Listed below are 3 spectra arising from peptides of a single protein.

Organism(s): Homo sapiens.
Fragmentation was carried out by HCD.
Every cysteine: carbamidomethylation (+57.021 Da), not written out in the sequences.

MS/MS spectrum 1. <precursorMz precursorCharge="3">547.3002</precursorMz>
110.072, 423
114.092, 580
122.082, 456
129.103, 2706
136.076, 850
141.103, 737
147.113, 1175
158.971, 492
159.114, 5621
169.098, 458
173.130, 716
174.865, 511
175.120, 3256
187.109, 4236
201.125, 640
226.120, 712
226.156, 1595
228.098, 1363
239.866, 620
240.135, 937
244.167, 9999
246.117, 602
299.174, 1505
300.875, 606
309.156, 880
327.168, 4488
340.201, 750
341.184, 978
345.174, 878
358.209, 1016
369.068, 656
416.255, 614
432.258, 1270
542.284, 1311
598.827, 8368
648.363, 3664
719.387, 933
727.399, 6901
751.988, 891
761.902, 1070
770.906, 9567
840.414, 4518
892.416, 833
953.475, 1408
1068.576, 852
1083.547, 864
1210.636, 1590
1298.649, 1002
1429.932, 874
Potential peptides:
* VSGTVISRPAGQENPK [very high, 99%]
Fragment annotation:
147.113: y_1
244.167: y_2
358.209: y_3
840.414: y_8
1083.547: y_10
542.284: y_10²⁺
598.827: y_11²⁺
648.363: y_12²⁺
727.399: y_14²⁺
770.906: y_15²⁺
187.109: b_2
345.174: b_4
129.103: y_1-H2O
226.156: y_2-H2O
340.201: y_3-H2O
341.184: y_3-NH3
761.902: y_15-H2O²⁺
169.098: b_2-H2O
226.120: b_3-H2O
327.168: b_4-H2O
159.114: a_2
173.130: TV-CO internal
201.125: TV internal

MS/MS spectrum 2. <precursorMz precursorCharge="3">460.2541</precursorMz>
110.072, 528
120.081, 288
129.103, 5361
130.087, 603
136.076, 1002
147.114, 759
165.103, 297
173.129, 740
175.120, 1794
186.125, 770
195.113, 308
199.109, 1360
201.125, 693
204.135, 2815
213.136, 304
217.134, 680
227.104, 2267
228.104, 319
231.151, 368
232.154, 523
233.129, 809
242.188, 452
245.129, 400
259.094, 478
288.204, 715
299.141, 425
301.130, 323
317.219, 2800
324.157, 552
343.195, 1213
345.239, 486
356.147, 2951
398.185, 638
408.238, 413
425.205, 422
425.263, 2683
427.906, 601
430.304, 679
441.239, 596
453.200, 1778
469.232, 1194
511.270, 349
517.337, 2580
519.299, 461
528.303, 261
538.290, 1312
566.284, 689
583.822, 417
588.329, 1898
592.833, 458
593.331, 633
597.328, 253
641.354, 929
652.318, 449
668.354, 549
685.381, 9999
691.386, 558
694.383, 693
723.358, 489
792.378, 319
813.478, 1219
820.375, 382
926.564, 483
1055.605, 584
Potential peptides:
* PPEELKPYHIR [very high, 99%]
Fragment annotation:
175.120: y_1
288.204: y_2
425.263: y_3
213.136: y_3²⁺
588.329: y_4
685.381: y_5
343.195: y_5²⁺
813.478: y_6
926.564: y_7
1055.605: y_8
528.303: y_8²⁺
592.833: y_9²⁺
641.354: y_10²⁺
427.906: y_10³⁺
195.113: b_2
324.157: b_3
453.200: b_4
566.284: b_5
694.383: b_6
408.238: y_3-NH3
668.354: y_5-NH3
519.299: y_8-H2O²⁺
583.822: y_9-H2O²⁺
425.205: a_4
538.290: a_5
199.109: PE-CO internal
227.104: PE internal
242.188: LK internal
259.094: EE internal
301.130: YH internal
356.147: PEE internal
398.185: PYH internal
469.232: PEEL internal
511.270: PYHI internal
597.328: PEELK internal
110.072: immonium H
136.076: immonium Y
593.331: y_9²⁺ isotope

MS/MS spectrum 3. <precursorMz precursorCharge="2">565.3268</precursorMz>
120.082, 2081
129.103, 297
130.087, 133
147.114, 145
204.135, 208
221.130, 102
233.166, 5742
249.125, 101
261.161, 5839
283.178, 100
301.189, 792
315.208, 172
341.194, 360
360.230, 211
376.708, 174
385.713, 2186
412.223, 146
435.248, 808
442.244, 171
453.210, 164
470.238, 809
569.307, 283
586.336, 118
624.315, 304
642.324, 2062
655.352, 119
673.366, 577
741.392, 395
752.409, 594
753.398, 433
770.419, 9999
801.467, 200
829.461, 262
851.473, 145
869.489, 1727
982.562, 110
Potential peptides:
* FLVPSREPGK [very high, 99%]
Fragment annotation:
147.114: y_1
204.135: y_2
301.189: y_3
586.336: y_5
673.366: y_6
770.419: y_7
385.713: y_7²⁺
869.489: y_8
435.248: y_8²⁺
261.161: b_2
360.230: b_3
829.461: b_7
129.103: y_1-H2O
130.087: y_1-NH3
283.178: y_3-H2O
412.223: y_4-H2O
569.307: y_5-NH3
655.352: y_6-H2O
752.409: y_7-H2O
753.398: y_7-NH3
376.708: y_7-H2O²⁺
851.473: y_8-H2O
233.166: a_2
801.467: a_7
341.194: PSR internal
470.238: PSRE internal
624.315: PSREPG internal
120.082: immonium F

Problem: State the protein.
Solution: Aspartate--tRNA ligase, mitochondrial (DARS2, Q6PI48).

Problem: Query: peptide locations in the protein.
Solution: VSGTVISRPAGQENPK (118-133), FLVPSREPGK (226-235), PPEELKPYHIR (622-632).

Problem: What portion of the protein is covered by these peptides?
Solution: 6% of the protein: 37 of 645 residues.